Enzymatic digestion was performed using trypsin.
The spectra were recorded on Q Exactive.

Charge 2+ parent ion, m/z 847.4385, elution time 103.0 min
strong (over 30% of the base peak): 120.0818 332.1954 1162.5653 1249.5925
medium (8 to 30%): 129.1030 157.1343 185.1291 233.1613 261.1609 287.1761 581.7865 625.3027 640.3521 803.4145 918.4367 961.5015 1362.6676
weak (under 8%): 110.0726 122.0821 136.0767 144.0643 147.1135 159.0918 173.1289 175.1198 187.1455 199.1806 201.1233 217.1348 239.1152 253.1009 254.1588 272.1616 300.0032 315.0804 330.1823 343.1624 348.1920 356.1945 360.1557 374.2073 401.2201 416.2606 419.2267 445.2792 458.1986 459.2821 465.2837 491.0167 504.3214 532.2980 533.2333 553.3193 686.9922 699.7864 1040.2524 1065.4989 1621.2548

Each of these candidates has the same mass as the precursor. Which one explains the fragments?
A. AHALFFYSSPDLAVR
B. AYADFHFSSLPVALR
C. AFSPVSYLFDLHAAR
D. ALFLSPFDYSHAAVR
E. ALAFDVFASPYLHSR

The peptide is ALFLSPFDYSHAAVR (D).

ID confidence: firm
Interpreted peaks:
* 1162.57 = y10
* 1249.59 = y11
* 120.08 = F immonium
* 332.20 = b3
* 581.79 = y10²⁺
* 803.41 = y7
* 185.13 = b2
* 918.44 = y8
* 625.30 = y11²⁺
* 157.13 = a2
* 261.16 = int LF
* 640.35 = y6
* 1362.67 = y12
* 1065.50 = y9
* 348.19 = int FLS
* 110.07 = H immonium
* 360.16 = int PFD
* 175.12 = y1
* 136.08 = Y immonium
* 553.32 = y5
* 201.12 = int LS
* 416.26 = y4
* 330.18 = int FLS-H2O
* 173.13 = int LS-CO
* 445.28 = b4